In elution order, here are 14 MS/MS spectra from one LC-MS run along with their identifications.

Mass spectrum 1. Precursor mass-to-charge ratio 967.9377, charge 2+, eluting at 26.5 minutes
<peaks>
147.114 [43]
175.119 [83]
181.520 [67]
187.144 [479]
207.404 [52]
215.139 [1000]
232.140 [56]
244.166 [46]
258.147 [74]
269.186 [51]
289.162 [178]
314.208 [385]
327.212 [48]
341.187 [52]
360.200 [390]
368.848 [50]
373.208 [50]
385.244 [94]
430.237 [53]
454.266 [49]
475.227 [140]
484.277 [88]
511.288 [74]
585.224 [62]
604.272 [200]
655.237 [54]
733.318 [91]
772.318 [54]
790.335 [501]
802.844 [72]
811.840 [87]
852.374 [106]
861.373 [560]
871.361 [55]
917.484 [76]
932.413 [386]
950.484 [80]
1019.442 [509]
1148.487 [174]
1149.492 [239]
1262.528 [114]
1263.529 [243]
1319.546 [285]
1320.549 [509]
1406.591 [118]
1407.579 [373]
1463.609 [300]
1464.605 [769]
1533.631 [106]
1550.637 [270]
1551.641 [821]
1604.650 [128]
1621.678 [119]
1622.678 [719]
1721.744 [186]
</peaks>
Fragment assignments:
* 175.12 = y1
* 232.14 = y2
* 289.16 = y3
* 360.20 = y4
* 475.23 = y5
* 604.27 = y6
* 733.32 = y7
* 790.34 = y8
* 861.37 = y9
* 932.41 = y10
* 1019.44 = y11
* 1148.49 = y12
* 1262.53 = y13
* 1319.55 = y14
* 1406.59 = y15
* 1463.61 = y16
* 1550.64 = y17
* 1621.68 = y18
* 215.14 = b2
* 314.21 = b3
* 385.24 = b4
* 772.32 = y8-H2O
* 1604.65 = y18-NH3
* 454.27 = b5-H2O
* 511.29 = b6-H2O
* 187.14 = a2
* 258.15 = internal-VAS
* 1149.49 = y12 isotope
ID: TLVASGSGNESAAGEEDAGGR
Reliability: 99%
Competing matches: none
Mods: none
Explained intensity: 59%
Backbone bonds with an ion: 19 of 20
Order not shown by the fragments: T1-L2

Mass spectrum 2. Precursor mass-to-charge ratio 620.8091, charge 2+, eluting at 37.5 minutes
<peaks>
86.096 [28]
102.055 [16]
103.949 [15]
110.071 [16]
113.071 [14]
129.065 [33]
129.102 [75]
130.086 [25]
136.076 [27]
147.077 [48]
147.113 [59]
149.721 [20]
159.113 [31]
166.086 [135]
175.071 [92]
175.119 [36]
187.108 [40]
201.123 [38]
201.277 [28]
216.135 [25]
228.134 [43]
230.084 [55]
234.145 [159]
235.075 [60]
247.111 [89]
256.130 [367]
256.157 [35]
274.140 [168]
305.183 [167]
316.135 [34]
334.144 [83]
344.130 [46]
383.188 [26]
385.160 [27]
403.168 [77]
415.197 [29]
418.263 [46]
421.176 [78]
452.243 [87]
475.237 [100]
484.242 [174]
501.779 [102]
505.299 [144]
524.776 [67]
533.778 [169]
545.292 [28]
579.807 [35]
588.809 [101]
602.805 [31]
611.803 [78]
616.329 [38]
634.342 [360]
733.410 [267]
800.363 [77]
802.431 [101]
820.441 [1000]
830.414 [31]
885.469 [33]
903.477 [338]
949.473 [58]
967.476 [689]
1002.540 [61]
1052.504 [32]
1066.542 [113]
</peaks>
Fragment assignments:
* 147.11 = y1
* 234.15 = y2
* 305.18 = y3
* 418.26 = y4
* 505.30 = y5
* 634.34 = y6
* 733.41 = y7
* 820.44 = y8
* 967.48 = y9
* 484.24 = y9 2+
* 1066.54 = y10
* 533.78 = y10 2+
* 175.07 = b2
* 274.14 = b3
* 421.18 = b4
* 129.10 = y1-H2O
* 130.09 = y1-NH3
* 216.14 = y2-H2O
* 616.33 = y6-H2O
* 802.43 = y8-H2O
* 903.48 = y9-CH4SO
* 949.47 = y9-H2O
* 452.24 = y9-CH4SO 2+
* 475.24 = y9-H2O 2+
* 501.78 = y10-CH4SO 2+
* 524.78 = y10-H2O 2+
* 256.13 = b3-H2O
* 403.17 = b4-H2O
* 147.08 = a2
* 588.81 = precursor-CH4SO 2+
* 611.80 = precursor-H2O 2+
* 159.11 = internal-SV-CO
* 187.11 = internal-SV
* 201.12 = internal-SL
* 235.08 = internal-M(+15.99)S
* 247.11 = internal-VM(+15.99)
* 316.14 = internal-SVM(+15.99)-H2O
* 334.14 = internal-SVM(+15.99)
* 86.10 = immonium L/I
* 102.06 = immonium E
ID: SSVM(+15.99)SVESLASK
Reliability: 99%
Competing matches: none
Mods: oxidation on M4
Explained intensity: 86%
Backbone bonds with an ion: 10 of 11
Order not shown by the fragments: none

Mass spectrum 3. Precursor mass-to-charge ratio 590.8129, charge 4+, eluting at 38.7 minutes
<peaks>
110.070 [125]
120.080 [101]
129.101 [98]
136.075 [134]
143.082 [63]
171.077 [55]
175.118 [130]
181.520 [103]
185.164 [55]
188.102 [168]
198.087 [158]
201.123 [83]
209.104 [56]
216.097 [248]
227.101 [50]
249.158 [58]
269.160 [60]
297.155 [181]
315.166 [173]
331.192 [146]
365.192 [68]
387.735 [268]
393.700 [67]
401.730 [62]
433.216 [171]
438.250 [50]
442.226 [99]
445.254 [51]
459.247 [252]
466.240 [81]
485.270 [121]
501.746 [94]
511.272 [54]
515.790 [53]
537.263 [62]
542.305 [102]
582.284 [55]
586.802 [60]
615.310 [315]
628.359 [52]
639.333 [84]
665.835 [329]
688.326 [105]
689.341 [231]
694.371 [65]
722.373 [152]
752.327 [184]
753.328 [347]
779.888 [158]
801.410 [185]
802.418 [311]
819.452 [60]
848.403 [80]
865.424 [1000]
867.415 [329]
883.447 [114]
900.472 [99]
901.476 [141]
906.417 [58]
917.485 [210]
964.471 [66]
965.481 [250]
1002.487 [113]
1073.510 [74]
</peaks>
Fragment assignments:
* 175.12 = y1
* 511.27 = y4
* 639.33 = y5
* 865.42 = y7
* 433.22 = y7 2+
* 1002.49 = y8
* 501.75 = y8 2+
* 1073.51 = y9
* 537.26 = y9 2+
* 586.80 = y10 2+
* 615.31 = y11 2+
* 665.84 = y12 2+
* 722.37 = y13 2+
* 779.89 = y14 2+
* 542.31 = b4
* 401.73 = b6 2+
* 917.49 = b7
* 459.25 = b7 2+
* 515.79 = b8 2+
* 848.40 = y7-NH3
* 965.48 = y17-H2O 2+
* 209.10 = internal-AH
* 227.10 = internal-PE
* 365.19 = internal-GVAH
* 110.07 = immonium H
* 120.08 = immonium F
ID: KRQEFLDLTGVAHPEQHAQR
Reliability: 99%
Competing matches: none
Mods: none
Explained intensity: 46%
Backbone bonds with an ion: 12 of 19
Order not shown by the fragments: K1-E4, F5-L6, P14-E15, H17-Q19

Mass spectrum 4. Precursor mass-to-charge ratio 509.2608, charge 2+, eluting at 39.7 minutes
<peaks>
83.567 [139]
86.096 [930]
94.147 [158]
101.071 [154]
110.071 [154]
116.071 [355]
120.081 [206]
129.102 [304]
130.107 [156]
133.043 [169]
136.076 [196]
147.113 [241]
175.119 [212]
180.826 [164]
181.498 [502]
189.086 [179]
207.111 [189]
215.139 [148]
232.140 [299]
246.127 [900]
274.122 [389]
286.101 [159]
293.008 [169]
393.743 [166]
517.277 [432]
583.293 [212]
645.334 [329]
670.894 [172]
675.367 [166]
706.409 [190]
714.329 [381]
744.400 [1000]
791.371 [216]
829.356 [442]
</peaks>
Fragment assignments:
* 175.12 = y1
* 232.14 = y2
* 517.28 = y5
* 645.33 = y6
* 744.40 = y7
* 274.12 = b2
* 133.04 = a1
* 246.13 = a2
* 86.10 = immonium L/I
* 101.07 = immonium Q
ID: C(+57.02)LVQGLDGR
Reliability: 99%
Competing matches: none
Mods: carbamidomethylation on C1
Explained intensity: 47%
Backbone bonds with an ion: 5 of 8
Order not shown by the fragments: C1-L2, G5-D7

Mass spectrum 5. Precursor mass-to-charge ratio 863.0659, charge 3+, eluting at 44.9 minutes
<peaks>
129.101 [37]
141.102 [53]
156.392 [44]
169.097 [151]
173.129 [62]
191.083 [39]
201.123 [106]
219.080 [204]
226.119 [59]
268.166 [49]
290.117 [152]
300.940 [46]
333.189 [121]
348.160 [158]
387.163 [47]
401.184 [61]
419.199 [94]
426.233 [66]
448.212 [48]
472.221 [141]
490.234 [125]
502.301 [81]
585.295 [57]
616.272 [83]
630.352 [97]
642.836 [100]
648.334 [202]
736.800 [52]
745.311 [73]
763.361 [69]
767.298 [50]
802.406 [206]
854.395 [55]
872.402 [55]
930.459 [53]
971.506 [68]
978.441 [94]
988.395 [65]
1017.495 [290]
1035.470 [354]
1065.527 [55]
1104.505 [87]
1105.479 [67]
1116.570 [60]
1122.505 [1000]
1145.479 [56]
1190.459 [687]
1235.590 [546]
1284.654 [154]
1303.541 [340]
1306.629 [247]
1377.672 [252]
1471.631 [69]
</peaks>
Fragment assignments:
* 502.30 = y6
* 630.35 = y8
* 802.41 = y10
* 930.46 = y11
* 1017.50 = y12
* 1116.57 = y13
* 1284.65 = y15
* 642.84 = y15 2+
* 387.16 = b3
* 616.27 = b5
* 745.31 = b6
* 988.40 = b9
* 1190.46 = b11
* 1303.54 = b12
* 1471.63 = b14
* 129.10 = y1-H2O
* 201.12 = y2-NH3
* 585.30 = y14-H2O 2+
* 1105.48 = b23-H2O 2+
* 268.17 = internal-PAV
ID: RDDTQEGGESDLPAVSQGDGAAAAAAK
Reliability: 90%
Competing matches: none
Mods: none
Explained intensity: 36%
Backbone bonds with an ion: 12 of 26
Order not shown by the fragments: R1-D3, T4-Q5, G7-E9, S10-D11, P13-A14, G18-D19, G20-A21, A22-K27

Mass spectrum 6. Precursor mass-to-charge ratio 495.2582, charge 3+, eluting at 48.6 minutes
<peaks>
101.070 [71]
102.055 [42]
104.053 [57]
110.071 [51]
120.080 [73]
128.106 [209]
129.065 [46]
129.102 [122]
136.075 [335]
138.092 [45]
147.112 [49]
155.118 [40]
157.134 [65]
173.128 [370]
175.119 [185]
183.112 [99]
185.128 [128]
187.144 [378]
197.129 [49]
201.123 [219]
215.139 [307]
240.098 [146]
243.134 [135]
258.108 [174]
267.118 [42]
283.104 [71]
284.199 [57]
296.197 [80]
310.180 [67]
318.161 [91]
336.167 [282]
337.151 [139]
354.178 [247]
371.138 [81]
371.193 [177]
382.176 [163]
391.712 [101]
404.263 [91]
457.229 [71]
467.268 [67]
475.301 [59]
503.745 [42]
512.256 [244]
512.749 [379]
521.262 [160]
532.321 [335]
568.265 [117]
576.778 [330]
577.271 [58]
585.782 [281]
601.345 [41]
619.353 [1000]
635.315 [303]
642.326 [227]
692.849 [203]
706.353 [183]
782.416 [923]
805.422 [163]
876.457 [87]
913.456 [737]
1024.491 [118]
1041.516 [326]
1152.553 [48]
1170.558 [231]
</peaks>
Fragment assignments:
* 175.12 = y1
* 404.26 = y3
* 475.30 = y4
* 532.32 = y5
* 619.35 = y6
* 310.18 = y6 2+
* 782.42 = y7
* 391.71 = y7 2+
* 913.46 = y8
* 457.23 = y8 2+
* 1041.52 = y9
* 521.26 = y9 2+
* 1170.56 = y10
* 585.78 = y10 2+
* 642.33 = y11 2+
* 692.85 = y12 2+
* 201.12 = b2
* 601.35 = y6-H2O
* 1024.49 = y9-NH3
* 512.26 = y9-H2O 2+
* 512.75 = y9-NH3 2+
* 1152.55 = y10-H2O
* 576.78 = y10-H2O 2+
* 577.27 = y10-NH3 2+
* 183.11 = b2-H2O
* 296.20 = b3-H2O
* 173.13 = a2
* 129.07 = internal-GA
* 187.14 = internal-TL-CO
* 197.13 = internal-TL-H2O
* 215.14 = internal-TL
* 240.10 = internal-EQ-H2O
* 243.13 = internal-LE
* 258.11 = internal-EQ
* 371.19 = internal-LEQ
* 101.07 = immonium Q
* 102.06 = immonium E
* 104.05 = immonium M
* 136.08 = immonium Y
ID: VTLEQMYSGATKR
Reliability: 99%
Competing matches: none
Mods: none
Explained intensity: 75%
Backbone bonds with an ion: 11 of 12
Order not shown by the fragments: T11-K12

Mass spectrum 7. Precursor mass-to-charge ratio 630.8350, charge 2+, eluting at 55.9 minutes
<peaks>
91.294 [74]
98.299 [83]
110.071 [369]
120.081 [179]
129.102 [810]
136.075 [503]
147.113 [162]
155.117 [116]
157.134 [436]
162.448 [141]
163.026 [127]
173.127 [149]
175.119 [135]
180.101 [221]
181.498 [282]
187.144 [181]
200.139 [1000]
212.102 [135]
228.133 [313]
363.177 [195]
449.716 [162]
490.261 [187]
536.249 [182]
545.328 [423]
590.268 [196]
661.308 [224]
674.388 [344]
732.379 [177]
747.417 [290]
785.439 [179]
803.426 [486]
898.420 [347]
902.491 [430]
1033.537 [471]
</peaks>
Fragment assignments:
* 147.11 = y1
* 490.26 = y4
* 674.39 = y6
* 803.43 = y7
* 902.49 = y8
* 1033.54 = y9
* 228.13 = b2
* 129.10 = y1-H2O
* 200.14 = a2
ID: NIMVEALQQSK
Reliability: 99%
Competing matches: none
Mods: none
Explained intensity: 43%
Backbone bonds with an ion: 6 of 10
Order not shown by the fragments: N1-I2, A6-L7, Q8-S10

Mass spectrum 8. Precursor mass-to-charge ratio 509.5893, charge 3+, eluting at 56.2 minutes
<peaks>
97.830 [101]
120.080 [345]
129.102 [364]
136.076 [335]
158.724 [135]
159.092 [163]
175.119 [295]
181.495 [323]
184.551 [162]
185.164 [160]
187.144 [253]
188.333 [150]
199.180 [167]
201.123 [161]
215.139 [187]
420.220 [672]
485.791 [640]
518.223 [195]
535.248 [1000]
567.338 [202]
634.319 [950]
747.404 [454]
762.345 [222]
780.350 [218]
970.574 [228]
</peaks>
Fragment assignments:
* 175.12 = y1
* 420.22 = y4
* 535.25 = y5
* 634.32 = y6
* 747.40 = y7
* 780.35 = b6
* 518.22 = b4-H2O
* 762.35 = b6-H2O
* 136.08 = immonium Y
ID: EKYDMIIVDTSGR
Reliability: 90%
Competing matches: none
Mods: none
Explained intensity: 54%
Backbone bonds with an ion: 5 of 12
Order not shown by the fragments: E1-I6, T10-G12

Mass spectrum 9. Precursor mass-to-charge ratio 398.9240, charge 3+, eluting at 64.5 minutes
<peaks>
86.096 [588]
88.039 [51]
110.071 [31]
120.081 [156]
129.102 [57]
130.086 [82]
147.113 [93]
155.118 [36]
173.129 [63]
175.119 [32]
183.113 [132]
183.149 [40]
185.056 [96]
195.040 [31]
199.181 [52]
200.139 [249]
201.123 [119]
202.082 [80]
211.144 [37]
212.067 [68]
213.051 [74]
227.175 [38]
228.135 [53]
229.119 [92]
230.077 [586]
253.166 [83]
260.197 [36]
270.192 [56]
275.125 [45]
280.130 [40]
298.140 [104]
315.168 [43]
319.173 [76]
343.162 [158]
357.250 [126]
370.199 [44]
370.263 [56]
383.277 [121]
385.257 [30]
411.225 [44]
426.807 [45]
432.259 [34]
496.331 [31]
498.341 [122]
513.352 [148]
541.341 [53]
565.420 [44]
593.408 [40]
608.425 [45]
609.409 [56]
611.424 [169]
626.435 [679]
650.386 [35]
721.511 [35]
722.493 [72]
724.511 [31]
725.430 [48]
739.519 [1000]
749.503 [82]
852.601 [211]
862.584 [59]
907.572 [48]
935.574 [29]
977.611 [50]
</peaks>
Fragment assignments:
* 147.11 = y1
* 260.20 = y2
* 357.25 = y3
* 513.35 = y4
* 626.44 = y5
* 739.52 = y6
* 370.26 = y6 2+
* 852.60 = y7
* 426.81 = y7 2+
* 541.34 = y9 2+
* 229.12 = b2
* 343.16 = b3
* 935.57 = b8
* 129.10 = y1-H2O
* 130.09 = y1-NH3
* 609.41 = y5-NH3
* 722.49 = y6-NH3
* 201.12 = a2
* 315.17 = a3
* 907.57 = a8
* 183.15 = internal-PL-CO
* 199.18 = internal-IL-CO
* 200.14 = internal-NI-CO
* 202.08 = internal-DN-CO
* 211.14 = internal-PL
* 227.18 = internal-IL
* 228.14 = internal-NI
* 230.08 = internal-DN
* 270.19 = internal-LR
* 383.28 = internal-LLR
* 86.10 = immonium L/I
* 88.04 = immonium D
ID: LDNILLRPLK
Reliability: 99%
Competing matches: none
Mods: none
Explained intensity: 72%
Backbone bonds with an ion: 9 of 9
Order not shown by the fragments: none

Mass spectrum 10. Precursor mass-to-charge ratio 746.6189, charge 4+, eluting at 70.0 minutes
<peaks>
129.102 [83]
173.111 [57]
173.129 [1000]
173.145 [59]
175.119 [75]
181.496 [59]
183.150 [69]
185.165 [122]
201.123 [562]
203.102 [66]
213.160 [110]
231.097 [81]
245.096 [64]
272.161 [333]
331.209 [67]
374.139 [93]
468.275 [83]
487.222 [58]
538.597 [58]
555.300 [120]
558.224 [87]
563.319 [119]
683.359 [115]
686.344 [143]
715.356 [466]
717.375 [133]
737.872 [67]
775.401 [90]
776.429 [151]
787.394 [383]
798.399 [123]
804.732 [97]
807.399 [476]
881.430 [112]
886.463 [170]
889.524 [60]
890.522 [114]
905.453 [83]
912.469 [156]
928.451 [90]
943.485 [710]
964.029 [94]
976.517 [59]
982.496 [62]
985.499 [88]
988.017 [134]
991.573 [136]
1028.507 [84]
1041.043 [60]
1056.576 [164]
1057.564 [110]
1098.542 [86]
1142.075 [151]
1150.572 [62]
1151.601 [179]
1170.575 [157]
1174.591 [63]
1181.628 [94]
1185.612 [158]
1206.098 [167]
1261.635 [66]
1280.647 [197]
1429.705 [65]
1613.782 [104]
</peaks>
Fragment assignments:
* 175.12 = y1
* 331.21 = y3
* 468.28 = y4
* 555.30 = y5
* 686.34 = y6
* 787.39 = y7
* 886.46 = y8
* 943.49 = y9
* 1056.58 = y10
* 1185.61 = y11
* 1429.71 = y13
* 715.36 = y13 2+
* 1613.78 = y15
* 807.40 = y15 2+
* 538.60 = y15 3+
* 912.47 = y17 2+
* 976.52 = y18 2+
* 1041.04 = y19 2+
* 1098.54 = y20 2+
* 1142.08 = y21 2+
* 1206.10 = y23 2+
* 928.45 = y27 3+
* 201.12 = b2
* 272.16 = b3
* 683.36 = y13-CH4SO 2+
* 775.40 = y15-CH4SO 2+
* 798.40 = y15-H2O 2+
* 1261.64 = y24-H2O 2+
* 173.13 = a2
* 231.10 = internal-TE
* 245.10 = internal-PM(+15.99)
* 374.14 = internal-PM(+15.99)E
* 558.22 = internal-PSPM(+15.99)E
ID: SLAATEGASDEKPIPSPM(+15.99)ELGVTMSHGVR
Reliability: 99%
Competing matches: none
Mods: oxidation on M18
Explained intensity: 68%
Backbone bonds with an ion: 20 of 28
Order not shown by the fragments: S1-L2, A4-E6, G7-A8, P13-I14, P15-S16, P17-M18, G27-V28

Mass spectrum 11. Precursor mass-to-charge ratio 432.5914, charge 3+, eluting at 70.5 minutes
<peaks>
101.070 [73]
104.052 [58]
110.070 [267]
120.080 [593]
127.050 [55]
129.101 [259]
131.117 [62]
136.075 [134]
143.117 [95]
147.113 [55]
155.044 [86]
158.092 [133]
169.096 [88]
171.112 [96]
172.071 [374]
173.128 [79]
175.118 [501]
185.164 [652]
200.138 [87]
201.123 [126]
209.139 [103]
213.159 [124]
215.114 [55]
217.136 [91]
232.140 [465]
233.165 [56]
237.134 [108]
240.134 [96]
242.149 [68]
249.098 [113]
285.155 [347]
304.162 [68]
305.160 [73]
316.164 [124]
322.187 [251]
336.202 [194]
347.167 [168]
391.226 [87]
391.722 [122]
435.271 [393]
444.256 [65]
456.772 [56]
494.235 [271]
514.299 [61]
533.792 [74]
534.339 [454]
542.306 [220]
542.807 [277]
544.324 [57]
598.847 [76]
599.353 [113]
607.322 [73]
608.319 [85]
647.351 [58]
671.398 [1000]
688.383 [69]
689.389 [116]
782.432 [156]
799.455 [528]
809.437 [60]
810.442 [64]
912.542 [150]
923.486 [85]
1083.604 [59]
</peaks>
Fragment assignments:
* 175.12 = y1
* 322.19 = y2
* 435.27 = y3
* 534.34 = y4
* 671.40 = y5
* 336.20 = y5 2+
* 799.46 = y6
* 912.54 = y7
* 456.77 = y7 2+
* 1083.60 = y9
* 542.31 = y9 2+
* 598.85 = y10 2+
* 213.16 = b2
* 158.09 = y1-NH3
* 305.16 = y2-NH3
* 782.43 = y6-NH3
* 391.72 = y6-NH3 2+
* 533.79 = y9-NH3 2+
* 185.16 = a2
* 143.12 = internal-LG-CO
* 171.11 = internal-LG
* 172.07 = internal-GN
* 209.14 = internal-HV-CO
* 237.13 = internal-HV
* 242.15 = internal-LQ
* 285.16 = internal-LGN
* 101.07 = immonium Q
* 110.07 = immonium H
* 120.08 = immonium F
* 542.81 = y9 2+ isotope
ID: VLGNLQHVLFR
Reliability: 99%
Competing matches: none
Mods: none
Explained intensity: 68%
Backbone bonds with an ion: 9 of 10
Order not shown by the fragments: G3-N4

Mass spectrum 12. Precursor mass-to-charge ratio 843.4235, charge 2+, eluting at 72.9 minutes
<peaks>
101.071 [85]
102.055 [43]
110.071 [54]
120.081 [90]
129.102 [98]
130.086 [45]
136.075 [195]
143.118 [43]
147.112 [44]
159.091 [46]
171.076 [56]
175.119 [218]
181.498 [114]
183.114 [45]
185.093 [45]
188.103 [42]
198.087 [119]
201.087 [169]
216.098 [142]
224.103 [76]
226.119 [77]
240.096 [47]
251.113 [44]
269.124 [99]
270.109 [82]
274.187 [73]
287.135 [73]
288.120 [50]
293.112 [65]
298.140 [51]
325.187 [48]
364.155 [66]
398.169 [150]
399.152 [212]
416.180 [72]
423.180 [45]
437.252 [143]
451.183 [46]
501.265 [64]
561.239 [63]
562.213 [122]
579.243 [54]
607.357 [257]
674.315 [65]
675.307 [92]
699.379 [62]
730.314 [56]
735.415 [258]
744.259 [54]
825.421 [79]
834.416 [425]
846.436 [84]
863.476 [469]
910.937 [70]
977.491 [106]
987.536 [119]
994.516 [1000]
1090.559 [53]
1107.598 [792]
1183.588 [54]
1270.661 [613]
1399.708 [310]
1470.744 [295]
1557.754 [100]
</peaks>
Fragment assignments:
* 175.12 = y1
* 274.19 = y2
* 437.25 = y3
* 607.36 = y5
* 735.42 = y6
* 863.48 = y7
* 994.52 = y8
* 1107.60 = y9
* 1270.66 = y10
* 1399.71 = y11
* 1470.74 = y12
* 216.10 = b2
* 287.14 = b3
* 416.18 = b4
* 579.24 = b5
* 977.49 = y8-NH3
* 198.09 = b2-H2O
* 269.12 = b3-H2O
* 270.11 = b3-NH3
* 398.17 = b4-H2O
* 399.15 = b4-NH3
* 562.21 = b5-NH3
* 674.32 = b6-H2O
* 101.07 = a1
* 188.10 = a2
* 834.42 = precursor-H2O 2+
* 201.09 = internal-AE
* 288.12 = internal-SAE
* 293.11 = internal-EY
* 451.18 = internal-SAEY
* 102.06 = immonium E
* 136.08 = immonium Y
ID: QSAEYLMQQGLYVR
Reliability: 99%
Competing matches: none
Mods: none
Explained intensity: 77%
Backbone bonds with an ion: 11 of 13
Order not shown by the fragments: Q1-S2, G10-L11

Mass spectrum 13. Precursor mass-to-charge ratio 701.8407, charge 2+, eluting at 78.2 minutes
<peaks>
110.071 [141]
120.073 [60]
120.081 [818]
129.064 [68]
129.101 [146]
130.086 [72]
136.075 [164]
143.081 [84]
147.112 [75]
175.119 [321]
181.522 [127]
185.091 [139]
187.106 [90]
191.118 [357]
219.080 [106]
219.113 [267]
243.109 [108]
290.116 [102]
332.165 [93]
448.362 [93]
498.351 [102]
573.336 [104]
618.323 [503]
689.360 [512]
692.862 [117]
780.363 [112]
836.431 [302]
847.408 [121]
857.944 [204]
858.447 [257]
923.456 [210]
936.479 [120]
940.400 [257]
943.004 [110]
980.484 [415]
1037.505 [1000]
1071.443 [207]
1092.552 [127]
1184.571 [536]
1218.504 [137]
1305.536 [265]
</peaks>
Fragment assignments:
* 175.12 = y1
* 618.32 = y6
* 689.36 = y7
* 836.43 = y8
* 923.46 = y9
* 980.48 = y10
* 1037.51 = y11
* 1184.57 = y12
* 219.11 = b2
* 191.12 = a2
* 120.08 = immonium F
ID: AFFGGSFAGSALDR
Reliability: 99%
Competing matches: none
Mods: none
Explained intensity: 57%
Backbone bonds with an ion: 8 of 13
Order not shown by the fragments: A1-F2, G9-D13

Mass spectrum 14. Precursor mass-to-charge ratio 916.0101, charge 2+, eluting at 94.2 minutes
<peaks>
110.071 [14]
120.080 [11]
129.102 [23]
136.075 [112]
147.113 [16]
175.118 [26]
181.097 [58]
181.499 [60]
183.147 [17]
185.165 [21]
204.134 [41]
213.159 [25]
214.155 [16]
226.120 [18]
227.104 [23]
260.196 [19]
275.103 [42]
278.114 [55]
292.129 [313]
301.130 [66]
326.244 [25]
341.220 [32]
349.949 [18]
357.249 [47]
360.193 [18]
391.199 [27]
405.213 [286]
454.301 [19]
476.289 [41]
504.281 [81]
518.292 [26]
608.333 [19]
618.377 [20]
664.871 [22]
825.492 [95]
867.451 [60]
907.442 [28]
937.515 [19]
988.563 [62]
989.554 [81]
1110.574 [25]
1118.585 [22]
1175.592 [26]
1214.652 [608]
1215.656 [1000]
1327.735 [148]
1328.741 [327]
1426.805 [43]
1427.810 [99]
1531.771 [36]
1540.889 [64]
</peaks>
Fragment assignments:
* 175.12 = y1
* 825.49 = y8
* 988.56 = y9
* 1214.65 = y11
* 1327.74 = y12
* 1426.81 = y13
* 292.13 = b2
* 405.21 = b3
* 504.28 = b4
* 275.10 = b2-NH3
* 476.29 = a4
* 185.17 = internal-LV-CO
* 213.16 = internal-LV
* 227.10 = internal-PE
* 326.24 = internal-LVL
* 341.22 = internal-QLV
* 454.30 = internal-QLVL
* 136.08 = immonium Y
ID: YQLVLPEYPGIQGVVR
Reliability: 90%
Competing matches: none
Mods: none
Explained intensity: 46%
Backbone bonds with an ion: 7 of 15
Order not shown by the fragments: Y1-Q2, P6-E7, P9-V15

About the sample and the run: In terms of species, the sample is from Toxoplasma gondii ME49. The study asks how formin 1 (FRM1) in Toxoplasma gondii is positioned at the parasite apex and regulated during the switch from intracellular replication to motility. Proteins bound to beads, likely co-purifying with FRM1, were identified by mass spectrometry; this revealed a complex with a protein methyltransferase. Proteolysis: trypsin. Instrument | Orbitrap Eclipse.